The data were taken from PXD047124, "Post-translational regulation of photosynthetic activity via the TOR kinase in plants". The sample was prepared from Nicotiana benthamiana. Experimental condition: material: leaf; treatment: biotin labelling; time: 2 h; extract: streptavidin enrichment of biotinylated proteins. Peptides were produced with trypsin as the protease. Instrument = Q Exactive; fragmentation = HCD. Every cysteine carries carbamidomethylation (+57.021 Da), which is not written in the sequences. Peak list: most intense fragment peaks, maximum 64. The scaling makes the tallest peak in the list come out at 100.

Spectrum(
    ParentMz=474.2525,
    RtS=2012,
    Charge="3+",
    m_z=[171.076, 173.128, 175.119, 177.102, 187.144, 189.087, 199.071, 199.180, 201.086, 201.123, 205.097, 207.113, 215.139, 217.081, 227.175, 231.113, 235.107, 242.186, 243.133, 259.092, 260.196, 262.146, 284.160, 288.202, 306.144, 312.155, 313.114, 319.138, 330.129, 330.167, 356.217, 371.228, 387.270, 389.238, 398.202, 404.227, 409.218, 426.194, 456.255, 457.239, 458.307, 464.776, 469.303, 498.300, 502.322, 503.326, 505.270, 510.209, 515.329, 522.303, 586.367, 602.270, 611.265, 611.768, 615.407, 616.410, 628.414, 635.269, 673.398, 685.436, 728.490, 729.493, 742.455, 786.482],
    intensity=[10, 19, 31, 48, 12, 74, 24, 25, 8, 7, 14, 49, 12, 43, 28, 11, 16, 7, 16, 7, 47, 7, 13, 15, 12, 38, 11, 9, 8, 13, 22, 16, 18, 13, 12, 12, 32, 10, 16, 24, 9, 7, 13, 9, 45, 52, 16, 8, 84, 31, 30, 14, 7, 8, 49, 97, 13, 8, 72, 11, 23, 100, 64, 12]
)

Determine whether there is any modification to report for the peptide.
The answer is no.

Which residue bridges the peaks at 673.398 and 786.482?
The peaks are 113.084 apart, matching leucine or isoleucine (L/I) with residue mass 113.084.

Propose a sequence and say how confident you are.
SFAAEEISAQVLR
Posterior probability: 99%

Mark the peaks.
175.119: y1
207.113: a2
235.107: b2
288.202: y2
306.144: b3
312.155: internal EIS-H2O
330.129: internal AEE
330.167: internal EIS
387.270: y3
498.300: y4-NH3
515.329: y4
586.367: y5
635.269: b6
673.398: y6
786.482: y7

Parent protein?
Stromal 70 kDa heat shock-related protein, chloroplastic (LOC104225008, A0A1U7W8V2, Nicotiana sylvestris), residues 174 to 186; number of other genes with the same peptide: 2.